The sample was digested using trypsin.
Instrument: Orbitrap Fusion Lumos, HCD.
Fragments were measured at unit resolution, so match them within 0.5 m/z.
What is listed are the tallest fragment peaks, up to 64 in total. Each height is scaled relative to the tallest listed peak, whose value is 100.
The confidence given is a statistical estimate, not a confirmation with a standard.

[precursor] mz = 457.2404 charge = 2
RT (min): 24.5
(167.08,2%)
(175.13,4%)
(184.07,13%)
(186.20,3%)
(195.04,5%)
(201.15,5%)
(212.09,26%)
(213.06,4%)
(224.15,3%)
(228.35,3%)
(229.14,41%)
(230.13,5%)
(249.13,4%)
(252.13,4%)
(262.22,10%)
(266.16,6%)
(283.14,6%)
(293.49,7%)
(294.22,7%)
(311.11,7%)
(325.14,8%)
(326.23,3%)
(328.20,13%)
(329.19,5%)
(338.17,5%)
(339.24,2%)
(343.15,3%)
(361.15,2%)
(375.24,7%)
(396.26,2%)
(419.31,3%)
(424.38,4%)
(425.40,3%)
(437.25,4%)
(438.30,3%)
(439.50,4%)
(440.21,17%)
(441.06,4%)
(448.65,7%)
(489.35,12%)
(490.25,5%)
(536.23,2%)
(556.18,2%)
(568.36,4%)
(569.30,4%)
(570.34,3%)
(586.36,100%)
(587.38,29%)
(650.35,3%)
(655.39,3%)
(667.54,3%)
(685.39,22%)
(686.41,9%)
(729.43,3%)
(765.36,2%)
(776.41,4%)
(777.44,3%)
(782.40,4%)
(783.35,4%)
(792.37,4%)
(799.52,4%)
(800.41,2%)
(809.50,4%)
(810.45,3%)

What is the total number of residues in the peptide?
The peptide has 8 residues.

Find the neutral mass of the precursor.
Subtract 1.00728 from the m/z and multiply the result by 2: 912.466 Da.

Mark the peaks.
m/z 201.15: a2
m/z 212.09: b2-NH3
m/z 229.14: b2
m/z 262.22: y2
m/z 311.11: b3-NH3
m/z 328.20: b3
m/z 375.24: y3
m/z 489.35: y4
m/z 490.25: y4 isotope
m/z 568.36: y5-H2O
m/z 569.30: y5-NH3
m/z 586.36: y5
m/z 587.38: y5 isotope
m/z 685.39: y6
m/z 686.41: y6 isotope
m/z 782.40: y7-NH3
m/z 799.52: y7
m/z 800.41: y7 isotope

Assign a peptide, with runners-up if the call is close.
NNVPNIDK (almost certain, 99%)